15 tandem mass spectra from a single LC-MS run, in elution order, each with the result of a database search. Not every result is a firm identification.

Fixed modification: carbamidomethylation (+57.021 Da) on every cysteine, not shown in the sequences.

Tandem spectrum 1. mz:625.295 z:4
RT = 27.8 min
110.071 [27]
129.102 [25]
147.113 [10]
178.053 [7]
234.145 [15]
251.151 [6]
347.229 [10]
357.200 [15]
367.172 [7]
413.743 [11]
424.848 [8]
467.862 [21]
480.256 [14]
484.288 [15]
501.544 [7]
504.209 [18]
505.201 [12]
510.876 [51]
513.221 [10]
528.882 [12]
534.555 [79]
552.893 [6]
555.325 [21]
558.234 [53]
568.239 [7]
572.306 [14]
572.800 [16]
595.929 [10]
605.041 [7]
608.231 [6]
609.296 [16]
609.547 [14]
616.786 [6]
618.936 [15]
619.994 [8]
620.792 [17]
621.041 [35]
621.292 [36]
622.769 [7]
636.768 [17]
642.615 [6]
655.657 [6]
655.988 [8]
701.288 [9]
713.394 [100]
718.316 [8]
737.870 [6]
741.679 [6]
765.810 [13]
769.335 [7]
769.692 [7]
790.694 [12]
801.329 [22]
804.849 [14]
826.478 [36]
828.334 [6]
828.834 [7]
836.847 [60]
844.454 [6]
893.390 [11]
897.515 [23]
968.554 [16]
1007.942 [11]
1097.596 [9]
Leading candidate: KM[Oxidation]EESRDDQHEEAALSAAHLSK
Posterior probability: 99%
Peak assignments:
ion	m/z
y7	713.394
b13³⁺	534.555
b14²⁺	836.847
b14³⁺	558.234
b12³⁺	510.876
y8	826.478
p-NH3⁴⁺ iso1	621.292
p-NH3⁴⁺	621.041
imm. H	110.071
y1-H2O	129.102
y9	897.515
b13²⁺	801.329
y5	555.325
b11³⁺	467.862
b8²⁺	504.209
p-H2O⁴⁺	620.792
b10²⁺	636.768
p-CH4SO⁴⁺	609.296
y10	968.554
y2	234.145
y7²⁺	357.200
y4	484.288
p-CH4SO⁴⁺ iso1	609.547
b12²⁺	765.810
y21³⁺	790.694
b15²⁺	893.390
b18²⁺	1007.942
y8²⁺	413.743
y3	347.229
b15³⁺	595.929
y1	147.113
b11²⁺	701.288
y11	1097.596
y18³⁺ iso1	655.988
b10³⁺	424.848
internal SAAH	367.172
b14-NH3²⁺ iso1	828.834
b9²⁺	568.239
y14-NH3²⁺	737.870
internal HL	251.151
y18³⁺	655.657
b14-NH3²⁺	828.334
y20³⁺	741.679

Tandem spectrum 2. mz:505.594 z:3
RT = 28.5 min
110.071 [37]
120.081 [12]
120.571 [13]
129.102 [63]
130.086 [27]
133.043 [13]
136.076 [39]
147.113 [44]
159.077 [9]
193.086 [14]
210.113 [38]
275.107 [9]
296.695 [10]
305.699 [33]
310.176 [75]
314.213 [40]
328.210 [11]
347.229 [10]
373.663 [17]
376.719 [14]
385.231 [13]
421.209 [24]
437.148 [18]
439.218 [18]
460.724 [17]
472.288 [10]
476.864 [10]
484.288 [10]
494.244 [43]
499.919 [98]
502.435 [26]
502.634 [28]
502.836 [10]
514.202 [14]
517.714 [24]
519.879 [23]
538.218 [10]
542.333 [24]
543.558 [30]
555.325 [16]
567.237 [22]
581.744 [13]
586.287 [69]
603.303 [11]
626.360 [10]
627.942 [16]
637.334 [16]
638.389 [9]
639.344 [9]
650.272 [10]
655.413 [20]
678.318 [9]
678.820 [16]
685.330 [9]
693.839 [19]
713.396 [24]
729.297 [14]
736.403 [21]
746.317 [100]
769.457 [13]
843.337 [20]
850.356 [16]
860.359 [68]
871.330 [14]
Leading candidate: KKVGELNCFEYK
Posterior probability: 99%
Peak assignments:
ion	m/z
y5	746.317
p-NH3³⁺	499.919
y2	310.176
y4	586.287
y6	860.359
b2²⁺	129.102
y1	147.113
imm. Y	136.076
y1-NH3	130.086
b5	542.333
y3-H2O	421.209
y6-NH3	843.337
b6	655.413
y11²⁺	693.839
y3	439.218
internal CFE	437.148
y5²⁺	373.663
b7-NH3²⁺	376.719
y5-NH3	729.297
b7²⁺	385.231
b7	769.457
imm. C(cam)	133.043
imm. F	120.081
b6²⁺	328.210
b10²⁺	603.303
b6-NH3	638.389
y11-NH3²⁺	685.330

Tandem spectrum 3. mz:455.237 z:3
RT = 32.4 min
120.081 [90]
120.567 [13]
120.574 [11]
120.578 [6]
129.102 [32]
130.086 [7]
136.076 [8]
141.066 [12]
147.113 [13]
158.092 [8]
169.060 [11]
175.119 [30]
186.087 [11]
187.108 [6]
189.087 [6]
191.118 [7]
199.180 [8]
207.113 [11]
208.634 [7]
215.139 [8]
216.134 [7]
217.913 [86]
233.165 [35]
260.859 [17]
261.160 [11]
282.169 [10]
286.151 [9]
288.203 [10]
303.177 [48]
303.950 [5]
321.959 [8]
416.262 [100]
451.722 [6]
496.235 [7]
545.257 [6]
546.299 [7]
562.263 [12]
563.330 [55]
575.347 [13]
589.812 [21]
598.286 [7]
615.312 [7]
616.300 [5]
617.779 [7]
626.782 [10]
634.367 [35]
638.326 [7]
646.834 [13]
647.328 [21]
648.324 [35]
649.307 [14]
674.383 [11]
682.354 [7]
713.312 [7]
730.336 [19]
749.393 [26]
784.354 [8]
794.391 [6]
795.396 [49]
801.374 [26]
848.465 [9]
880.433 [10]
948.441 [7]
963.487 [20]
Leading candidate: ANSKDVDAFLQR
Posterior probability: 99%
Peak assignments:
ion	m/z
y3	416.262
imm. F	120.081
y4	563.330
y2	303.177
internal FL-CO	233.165
y5	634.367
y1	175.119
y6	749.393
b8	801.374
y10²⁺	589.812
y8	963.487
b7	730.336
y11²⁺	646.834
internal FL	261.160
b2	186.087
b2-NH3	169.060
y4²⁺	282.169
y7	848.465
y2-NH3	286.151
a2	158.092
b8-NH3	784.354
b9	948.441
internal SK	216.134
y9²⁺	546.299
b6-NH3	598.286
p²⁺	682.354
y11-NH3²⁺	638.326
b6	615.312
b7-NH3	713.312
y3²⁺	208.634

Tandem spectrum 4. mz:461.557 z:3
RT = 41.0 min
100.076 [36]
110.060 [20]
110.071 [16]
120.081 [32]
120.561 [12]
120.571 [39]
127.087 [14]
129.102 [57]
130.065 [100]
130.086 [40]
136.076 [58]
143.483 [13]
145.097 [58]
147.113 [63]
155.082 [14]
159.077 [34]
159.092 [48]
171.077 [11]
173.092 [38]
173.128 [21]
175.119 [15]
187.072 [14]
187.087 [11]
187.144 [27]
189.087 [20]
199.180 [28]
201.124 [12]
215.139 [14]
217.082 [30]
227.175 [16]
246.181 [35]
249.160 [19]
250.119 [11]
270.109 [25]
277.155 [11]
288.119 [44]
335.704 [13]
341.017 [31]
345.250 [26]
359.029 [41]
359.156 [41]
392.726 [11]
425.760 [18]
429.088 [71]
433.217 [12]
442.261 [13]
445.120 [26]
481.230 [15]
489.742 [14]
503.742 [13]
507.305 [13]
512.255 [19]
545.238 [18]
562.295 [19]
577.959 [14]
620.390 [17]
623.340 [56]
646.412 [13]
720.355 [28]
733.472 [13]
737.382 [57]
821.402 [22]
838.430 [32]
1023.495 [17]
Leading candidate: ATDAWTNYDVVK
Posterior probability: 99%
Peak assignments:
ion	m/z
y1	147.113
imm. Y	136.076
a2	145.097
y6	737.382
y1-H2O	129.102
y5	623.340
imm. W	159.092
b3	288.119
b4	359.156
y1-NH3	130.086
b2	173.092
y2	246.181
internal DA-CO	159.077
y7	838.430
internal TD	217.082
y6-NH3	720.355
y3	345.250
b3-H2O	270.109
y7-NH3	821.402
y3²⁺	173.128
internal TD-CO	189.087
b5	545.238
internal DA	187.072
b2-H2O	155.082
y4-H2O	442.261

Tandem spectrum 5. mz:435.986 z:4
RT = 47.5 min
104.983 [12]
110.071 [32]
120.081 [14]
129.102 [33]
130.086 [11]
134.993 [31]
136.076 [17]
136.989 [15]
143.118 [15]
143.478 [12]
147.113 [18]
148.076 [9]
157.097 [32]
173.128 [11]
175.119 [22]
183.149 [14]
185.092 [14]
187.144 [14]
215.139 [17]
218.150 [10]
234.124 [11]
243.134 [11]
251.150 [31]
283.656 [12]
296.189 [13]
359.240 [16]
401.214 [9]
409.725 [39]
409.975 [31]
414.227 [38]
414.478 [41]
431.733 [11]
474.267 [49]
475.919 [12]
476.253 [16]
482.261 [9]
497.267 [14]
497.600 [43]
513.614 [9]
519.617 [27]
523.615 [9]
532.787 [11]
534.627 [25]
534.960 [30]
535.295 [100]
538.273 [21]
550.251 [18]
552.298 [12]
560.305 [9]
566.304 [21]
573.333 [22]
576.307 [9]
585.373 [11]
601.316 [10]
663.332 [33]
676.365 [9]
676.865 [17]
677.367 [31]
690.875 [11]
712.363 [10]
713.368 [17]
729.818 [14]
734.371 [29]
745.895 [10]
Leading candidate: SPLEIHTIEDM[Oxidation]IKAK
Posterior probability: 90%
Peak assignments:
ion	m/z
y14⁴⁺ iso1	414.478
y14⁴⁺	414.227
y1-H2O	129.102
imm. H	110.071
a2	157.097
b6	677.367
y13³⁺	519.617
y1	147.113
y12-H2O²⁺	713.368
b2	185.092
y1-NH3	130.086
p-NH3⁴⁺	431.733
y9²⁺	532.787
y2	218.150
y10²⁺	601.316
y8²⁺	482.261
y10³⁺	401.214

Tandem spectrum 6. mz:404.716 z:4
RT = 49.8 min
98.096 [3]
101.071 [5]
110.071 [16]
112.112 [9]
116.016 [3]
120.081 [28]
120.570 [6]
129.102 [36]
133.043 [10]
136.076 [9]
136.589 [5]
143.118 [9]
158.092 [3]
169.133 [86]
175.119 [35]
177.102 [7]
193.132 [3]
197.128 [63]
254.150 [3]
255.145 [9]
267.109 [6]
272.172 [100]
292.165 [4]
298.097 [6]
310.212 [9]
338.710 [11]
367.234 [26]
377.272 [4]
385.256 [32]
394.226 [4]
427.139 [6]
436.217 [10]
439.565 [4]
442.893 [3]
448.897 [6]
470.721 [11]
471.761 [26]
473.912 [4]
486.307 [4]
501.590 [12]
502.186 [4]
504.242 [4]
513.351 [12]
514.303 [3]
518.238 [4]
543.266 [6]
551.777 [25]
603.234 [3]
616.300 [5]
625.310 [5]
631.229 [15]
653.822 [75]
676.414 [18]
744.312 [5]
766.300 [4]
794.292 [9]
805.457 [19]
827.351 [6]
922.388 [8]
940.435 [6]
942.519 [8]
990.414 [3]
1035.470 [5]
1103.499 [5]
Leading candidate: VLAESSSSNPMKLPR
Posterior probability: 90%
Peak assignments:
ion	m/z
y2	272.172
y1	175.119
y3	385.256
y8²⁺	471.761
y4	513.351
y2-NH3	255.145
y8	942.519
b11	1103.499
y2²⁺	136.589
b12²⁺	616.300
y3²⁺	193.132
y1-NH3	158.092

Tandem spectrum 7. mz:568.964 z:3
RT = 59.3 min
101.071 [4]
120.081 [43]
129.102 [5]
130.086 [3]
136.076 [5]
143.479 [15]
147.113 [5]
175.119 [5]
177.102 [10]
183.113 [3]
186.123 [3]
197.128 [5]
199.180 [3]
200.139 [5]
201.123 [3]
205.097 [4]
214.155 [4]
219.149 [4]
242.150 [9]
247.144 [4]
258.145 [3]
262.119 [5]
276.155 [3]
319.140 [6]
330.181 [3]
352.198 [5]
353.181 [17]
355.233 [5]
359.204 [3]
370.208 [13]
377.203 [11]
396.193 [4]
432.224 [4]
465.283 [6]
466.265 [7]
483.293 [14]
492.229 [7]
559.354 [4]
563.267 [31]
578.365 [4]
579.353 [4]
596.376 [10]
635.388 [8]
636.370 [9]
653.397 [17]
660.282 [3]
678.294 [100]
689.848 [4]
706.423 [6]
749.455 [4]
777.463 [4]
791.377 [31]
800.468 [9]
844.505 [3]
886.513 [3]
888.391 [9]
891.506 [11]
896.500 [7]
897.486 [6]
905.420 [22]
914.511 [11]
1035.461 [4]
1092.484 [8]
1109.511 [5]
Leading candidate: QLQLLGFNIDADTEK
Posterior probability: 99%
Peak assignments:
ion	m/z
y6	678.294
imm. F	120.081
y5	563.267
y7	791.377
y8	905.420
b3-NH3	353.181
b6	653.397
b4	483.293
b3	370.208
b8	914.511
y3	377.203
internal GF-CO	177.102
b5	596.376
y8-NH3	888.391
b2	242.150
b6-NH3	636.370
b7	800.468
b6-H2O	635.388
y10-NH3	1092.484
b8-H2O	896.500
y4	492.229
b4-NH3	466.265
b8-NH3	897.486
b4-H2O	465.283
internal GFN	319.140
y10	1109.511
internal LQL	355.233
internal FN	262.119
y1	147.113
y1-H2O	129.102
b3-H2O	352.198
internal LGFN	432.224
b5-NH3	579.353
y7²⁺	396.193
internal GF	205.097
b5-H2O	578.365
y9-NH3	1035.461
a2	214.155
a1	101.071
y2	276.155
a8	886.513
y2-H2O	258.145
y1-NH3	130.086
y6-H2O	660.282

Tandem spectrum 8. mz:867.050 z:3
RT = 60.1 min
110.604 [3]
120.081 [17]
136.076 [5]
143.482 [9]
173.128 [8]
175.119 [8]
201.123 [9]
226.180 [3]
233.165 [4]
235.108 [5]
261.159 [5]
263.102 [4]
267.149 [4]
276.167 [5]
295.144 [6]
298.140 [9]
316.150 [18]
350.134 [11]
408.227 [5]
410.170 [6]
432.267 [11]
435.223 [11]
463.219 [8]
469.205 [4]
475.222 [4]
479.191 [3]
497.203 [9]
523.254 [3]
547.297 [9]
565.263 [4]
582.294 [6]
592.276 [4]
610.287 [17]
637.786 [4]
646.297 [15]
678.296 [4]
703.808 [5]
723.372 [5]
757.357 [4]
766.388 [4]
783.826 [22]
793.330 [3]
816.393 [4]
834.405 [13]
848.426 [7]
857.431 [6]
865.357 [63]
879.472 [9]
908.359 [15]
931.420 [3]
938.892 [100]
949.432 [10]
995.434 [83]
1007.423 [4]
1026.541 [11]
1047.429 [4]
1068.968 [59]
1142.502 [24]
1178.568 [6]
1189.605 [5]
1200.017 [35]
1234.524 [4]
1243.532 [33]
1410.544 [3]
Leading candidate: no peptide assigned

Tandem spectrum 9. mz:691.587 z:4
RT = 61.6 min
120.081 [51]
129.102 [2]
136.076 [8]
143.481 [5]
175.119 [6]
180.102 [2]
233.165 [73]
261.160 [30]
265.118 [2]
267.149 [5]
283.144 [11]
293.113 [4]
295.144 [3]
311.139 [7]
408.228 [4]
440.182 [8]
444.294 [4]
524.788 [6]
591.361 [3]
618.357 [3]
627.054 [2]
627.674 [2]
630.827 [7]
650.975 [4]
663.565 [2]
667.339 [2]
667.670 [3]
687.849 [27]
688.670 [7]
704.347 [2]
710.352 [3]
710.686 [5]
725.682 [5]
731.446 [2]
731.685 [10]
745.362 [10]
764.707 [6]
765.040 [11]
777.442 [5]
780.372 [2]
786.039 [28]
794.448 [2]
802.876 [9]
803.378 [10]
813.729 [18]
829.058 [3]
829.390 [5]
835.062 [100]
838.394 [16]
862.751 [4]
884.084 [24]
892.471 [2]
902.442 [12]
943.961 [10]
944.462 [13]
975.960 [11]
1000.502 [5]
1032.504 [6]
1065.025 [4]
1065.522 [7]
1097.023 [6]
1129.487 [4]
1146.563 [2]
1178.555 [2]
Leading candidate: LFFYEIM[Oxidation]KADDNPDRDWFGVIR
Posterior probability: 99%
Peak assignments:
ion	m/z
y20³⁺	835.062
a2	233.165
imm. F	120.081
b2	261.160
y19³⁺	786.039
y11²⁺	687.849
y21³⁺	884.084
y14²⁺	838.394
y16-CH4SO²⁺ iso1	944.462
y15²⁺	902.442
internal FY-CO	283.144
y16²⁺	975.960
y18³⁺	731.685
y16-CH4SO²⁺	943.961
y12²⁺	745.362
y13²⁺ iso1	803.378
y13²⁺	802.876
imm. Y	136.076
internal FYE	440.182
y18-CH4SO²⁺ iso1	1065.522
internal FY	311.139
y10²⁺	630.827
y17³⁺	688.670
y8²⁺	524.788
y18²⁺	1097.023
y17²⁺	1032.504
y1	175.119
y14-H2O²⁺	829.390
internal FF-CO	267.149
y6	777.442
y17-CH4SO²⁺	1000.502
internal YE	293.113
y16³⁺	650.975
b3	408.228
y4	444.294
y18-CH4SO²⁺	1065.025
internal FF	295.144
y5	591.361
y9-NH3	1146.563
y19²⁺	1178.555
internal YE-CO	265.118
y7	892.471

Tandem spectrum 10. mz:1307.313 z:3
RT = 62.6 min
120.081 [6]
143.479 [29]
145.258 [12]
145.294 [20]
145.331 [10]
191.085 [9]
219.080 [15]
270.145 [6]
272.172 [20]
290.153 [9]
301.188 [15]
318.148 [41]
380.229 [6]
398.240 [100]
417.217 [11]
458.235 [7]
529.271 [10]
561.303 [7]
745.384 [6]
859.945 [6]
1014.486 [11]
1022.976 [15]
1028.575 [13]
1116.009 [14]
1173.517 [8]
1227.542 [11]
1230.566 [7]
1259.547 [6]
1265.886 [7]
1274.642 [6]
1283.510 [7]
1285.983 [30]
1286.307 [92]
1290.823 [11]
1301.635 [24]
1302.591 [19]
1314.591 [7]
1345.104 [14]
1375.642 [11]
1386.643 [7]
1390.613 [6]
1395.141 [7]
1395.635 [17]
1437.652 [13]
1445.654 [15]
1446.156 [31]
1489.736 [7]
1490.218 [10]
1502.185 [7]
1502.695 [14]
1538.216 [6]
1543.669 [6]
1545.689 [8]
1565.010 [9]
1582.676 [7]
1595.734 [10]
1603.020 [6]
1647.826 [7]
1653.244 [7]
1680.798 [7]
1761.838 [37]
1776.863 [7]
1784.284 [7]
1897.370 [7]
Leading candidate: IIDDLENKTM[Oxidation]ADNAELDIIESAWM[Oxidation]QPEKLYPPGK
Posterior probability: 90%
Peak assignments:
ion	m/z
y4	398.240
b30²⁺	1761.838
p-NH3³⁺	1301.635
y3	301.188
b25-H2O²⁺	1437.652
y9	1028.575
b12	1375.642
y26²⁺	1490.218
y5	561.303
y15	1776.863
y14	1647.826
y4-H2O	380.229
y12²⁺	745.384

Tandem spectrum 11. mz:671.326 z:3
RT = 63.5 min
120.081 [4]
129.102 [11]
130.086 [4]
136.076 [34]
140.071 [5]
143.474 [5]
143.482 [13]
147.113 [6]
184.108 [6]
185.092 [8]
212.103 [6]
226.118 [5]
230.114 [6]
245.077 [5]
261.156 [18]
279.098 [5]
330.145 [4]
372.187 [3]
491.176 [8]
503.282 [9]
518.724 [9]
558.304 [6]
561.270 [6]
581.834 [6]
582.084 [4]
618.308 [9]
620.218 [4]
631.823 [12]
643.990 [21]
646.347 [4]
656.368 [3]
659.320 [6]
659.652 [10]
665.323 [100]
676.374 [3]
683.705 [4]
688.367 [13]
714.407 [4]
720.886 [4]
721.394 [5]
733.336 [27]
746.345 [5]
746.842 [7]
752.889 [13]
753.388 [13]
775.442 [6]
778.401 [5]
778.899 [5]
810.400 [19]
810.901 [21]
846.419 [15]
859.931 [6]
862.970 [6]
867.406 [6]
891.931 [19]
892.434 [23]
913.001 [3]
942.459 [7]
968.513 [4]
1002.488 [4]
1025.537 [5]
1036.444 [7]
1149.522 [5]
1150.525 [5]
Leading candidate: QTYDELM[Oxidation]RIIDDLENK
Posterior probability: 99%
Peak assignments:
ion	m/z
p-H2O³⁺	665.323
imm. Y	136.076
y6	733.336
y14²⁺ iso1	892.434
y13²⁺ iso1	810.901
y14²⁺	891.931
y13²⁺	810.400
y2	261.156
y7	846.419
y12²⁺ iso1	753.388
y11²⁺	688.367
y12²⁺	752.889
y10²⁺	631.823
y1-H2O	129.102
y4	503.282
b8-NH3²⁺	518.724
y5	618.308
b4-NH3	491.176
b12-H2O²⁺ iso1	746.842
y15²⁺	942.459
b8-NH3	1036.444
b14-H2O²⁺	867.406
b2	230.114
b2-H2O	212.103
y1	147.113
y9²⁺	558.304
y14-CH4SO²⁺	859.931
b12-H2O²⁺	746.345
y13-CH4SO²⁺ iso1	778.899
internal DE	245.077
b9-NH3 iso1	1150.525
y13-CH4SO²⁺	778.401
b9-NH3	1149.522
y12-CH4SO²⁺ iso1	721.394
internal YD	279.098
b5-NH3	620.218
y12-CH4SO²⁺	720.886
y1-NH3	130.086
y11-CH4SO²⁺	656.368
y3-H2O	372.187

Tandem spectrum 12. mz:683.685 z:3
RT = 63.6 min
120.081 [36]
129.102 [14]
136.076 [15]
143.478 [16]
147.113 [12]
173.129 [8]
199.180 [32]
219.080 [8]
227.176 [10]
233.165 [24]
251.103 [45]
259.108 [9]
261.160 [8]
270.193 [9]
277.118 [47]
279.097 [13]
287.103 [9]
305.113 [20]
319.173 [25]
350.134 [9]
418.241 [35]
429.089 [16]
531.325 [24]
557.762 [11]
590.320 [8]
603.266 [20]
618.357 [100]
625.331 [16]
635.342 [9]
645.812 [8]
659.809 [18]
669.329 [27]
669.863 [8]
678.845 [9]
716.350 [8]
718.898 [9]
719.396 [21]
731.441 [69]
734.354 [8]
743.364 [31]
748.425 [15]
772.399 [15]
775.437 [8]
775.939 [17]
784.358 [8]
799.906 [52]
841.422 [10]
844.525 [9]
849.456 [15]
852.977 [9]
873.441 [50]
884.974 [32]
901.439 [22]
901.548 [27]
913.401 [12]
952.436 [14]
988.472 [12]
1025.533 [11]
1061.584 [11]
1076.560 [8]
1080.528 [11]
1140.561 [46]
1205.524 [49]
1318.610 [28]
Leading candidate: RIPEEFESCGLLSIVGSR
Posterior probability: 99%
Peak assignments:
ion	m/z
y6	618.357
y7	731.441
a7	873.441
b10	1205.524
internal EF	277.118
imm. F	120.081
y4	418.241
internal LL-CO	199.180
b11	1318.610
y9	901.548
y3	319.173
y5	531.325
b7	901.439
b10²⁺	603.266
b11²⁺	659.809
b5	625.331
b6	772.399
b8	988.472
y10	1061.584
internal LL	227.176
b2	270.193
y8	844.525
internal EF-H2O	259.108
b12²⁺	716.350

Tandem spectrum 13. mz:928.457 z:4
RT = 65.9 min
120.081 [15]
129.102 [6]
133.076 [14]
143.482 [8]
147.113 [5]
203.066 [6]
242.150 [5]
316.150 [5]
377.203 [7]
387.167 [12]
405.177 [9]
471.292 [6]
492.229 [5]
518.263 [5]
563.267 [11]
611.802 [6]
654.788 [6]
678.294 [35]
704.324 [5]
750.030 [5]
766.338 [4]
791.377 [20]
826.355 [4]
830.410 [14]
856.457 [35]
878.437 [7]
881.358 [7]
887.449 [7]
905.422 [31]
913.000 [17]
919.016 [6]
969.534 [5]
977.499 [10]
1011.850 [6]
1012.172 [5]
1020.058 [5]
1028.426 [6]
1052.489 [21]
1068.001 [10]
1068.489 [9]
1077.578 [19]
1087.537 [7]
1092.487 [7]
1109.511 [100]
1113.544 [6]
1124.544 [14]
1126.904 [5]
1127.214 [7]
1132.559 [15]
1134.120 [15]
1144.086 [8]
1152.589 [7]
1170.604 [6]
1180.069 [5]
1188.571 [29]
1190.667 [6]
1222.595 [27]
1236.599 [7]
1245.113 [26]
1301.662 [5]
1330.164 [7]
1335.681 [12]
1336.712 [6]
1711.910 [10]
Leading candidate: SDIGSADNYQKEVDEINKQLQLLGFNIDADTEK
Posterior probability: 99%
Peak assignments:
ion	m/z
y10	1109.511
y6	678.294
y8	905.422
b21²⁺	1188.571
y11	1222.595
b22²⁺	1245.113
y9	1052.489
y7	791.377
imm. F	120.081
y30³⁺	1132.559
b20²⁺	1124.544
b22³⁺	830.410
y12	1335.681
y5	563.267
b19²⁺	1068.001
y20-NH3²⁺	1144.086
y20²⁺	1152.589
y3	377.203
y10-NH3	1092.487
b22-NH3²⁺	1236.599
b24²⁺	1330.164
b12²⁺	654.788
y1-H2O	129.102
b2	203.066
y11²⁺	611.802
b27³⁺	1011.850
y29³⁺	1113.544
internal QL	242.150
b20³⁺	750.030
b23²⁺	1301.662
y1	147.113
b13²⁺	704.324
y4	492.229
b3	316.150
b15²⁺	826.355

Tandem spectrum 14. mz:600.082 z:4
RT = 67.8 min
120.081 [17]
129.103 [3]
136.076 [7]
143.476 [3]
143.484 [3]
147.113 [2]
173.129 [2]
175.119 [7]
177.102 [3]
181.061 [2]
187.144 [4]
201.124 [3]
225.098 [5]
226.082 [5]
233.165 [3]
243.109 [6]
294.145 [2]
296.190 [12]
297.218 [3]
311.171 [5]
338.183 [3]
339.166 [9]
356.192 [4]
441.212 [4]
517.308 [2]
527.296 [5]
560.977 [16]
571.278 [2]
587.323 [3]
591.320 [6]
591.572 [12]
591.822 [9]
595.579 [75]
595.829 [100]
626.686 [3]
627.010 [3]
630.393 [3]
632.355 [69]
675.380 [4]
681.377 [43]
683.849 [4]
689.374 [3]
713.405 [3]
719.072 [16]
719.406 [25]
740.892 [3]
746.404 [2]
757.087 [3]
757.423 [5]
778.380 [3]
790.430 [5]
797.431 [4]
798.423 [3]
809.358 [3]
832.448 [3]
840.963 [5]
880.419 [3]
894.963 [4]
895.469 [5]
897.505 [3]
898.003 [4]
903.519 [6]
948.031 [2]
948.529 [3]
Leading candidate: QNLFTLTAGVRVEVYDIFRR
Posterior probability: 90%
Peak assignments:
ion	m/z
p-NH3⁴⁺	595.829
p-H2O⁴⁺	595.579
y16³⁺	632.355
y17³⁺	681.377
y18³⁺ iso1	719.406
imm. F	120.081
y18³⁺	719.072
y14³⁺	560.977
y4²⁺	296.190
b3-NH3	339.166
y1	175.119
imm. Y	136.076
b2	243.109
b2-NH3	226.082
y19³⁺ iso1	757.423
y13³⁺	527.296
b2-H2O	225.098
y14²⁺	840.963
b16-H2O²⁺ iso1	895.469
b3	356.192
y15²⁺ iso1	898.003
b16-H2O²⁺	894.963
y5-NH3	689.374
y14-NH3²⁺	832.448
y16²⁺ iso1	948.529
y15²⁺	897.505
y19³⁺	757.087
b3-H2O	338.183
y16²⁺	948.031
y12-NH3²⁺	746.404

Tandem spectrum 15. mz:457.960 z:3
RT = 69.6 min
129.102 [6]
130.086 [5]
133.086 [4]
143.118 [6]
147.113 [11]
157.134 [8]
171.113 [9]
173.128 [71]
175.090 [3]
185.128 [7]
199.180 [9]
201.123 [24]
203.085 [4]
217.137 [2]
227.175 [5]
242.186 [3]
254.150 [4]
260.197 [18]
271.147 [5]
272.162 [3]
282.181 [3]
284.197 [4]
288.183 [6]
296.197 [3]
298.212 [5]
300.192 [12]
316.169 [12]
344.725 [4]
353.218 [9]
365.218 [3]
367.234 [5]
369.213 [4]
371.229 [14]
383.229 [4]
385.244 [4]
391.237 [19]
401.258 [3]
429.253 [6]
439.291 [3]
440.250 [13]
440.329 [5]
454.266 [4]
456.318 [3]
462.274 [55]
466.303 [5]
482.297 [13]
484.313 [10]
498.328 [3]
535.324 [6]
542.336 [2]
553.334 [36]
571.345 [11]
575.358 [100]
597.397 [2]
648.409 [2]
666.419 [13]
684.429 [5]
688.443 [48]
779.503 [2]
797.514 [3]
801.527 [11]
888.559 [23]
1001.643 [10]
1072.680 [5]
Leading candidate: SLVALSLILAMLK
Posterior probability: 99%
Peak assignments:
ion	m/z
y5	575.358
a2	173.128
y4	462.274
y6	688.443
b6-H2O	553.334
b2	201.123
y8	888.559
y3	391.237
y2	260.197
b4	371.229
b7-H2O	666.419
b3	300.192
internal LAM	316.169
y7	801.527
y1	147.113
b6	571.345
y9	1001.643
b5	484.313
internal LI-CO	199.180
internal VA	171.113
b4-H2O	353.218
internal AL-CO	157.134
internal AL	185.128
internal VA-CO	143.118
internal ILAM	429.253
y5²⁺	288.183
y1-H2O	129.102
b5-H2O	466.303
b7	684.429
internal ILA	298.212
internal LI	227.175
y10	1072.680
y1-NH3	130.086
y6²⁺	344.725
internal LVA	284.197
internal AM	203.085
internal ALSL	385.244
internal ALS-H2O	254.150
a5	456.318
b8	797.514
internal ALS	272.162
internal AM-CO	175.090
y2-H2O	242.186
b3-H2O	282.181
b8-H2O	779.503

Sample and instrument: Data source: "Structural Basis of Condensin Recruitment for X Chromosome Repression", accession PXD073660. Organism(s): Caenorhabditis elegans. Conditions of this sample: treatment: BS3 cross-linking; dose: 0.5 mM BS3; extract: in-gel trypsin digest of cross-linked bands. Proteins were proteolysed with trypsin. Mass spectrometer used: Orbitrap Ascend.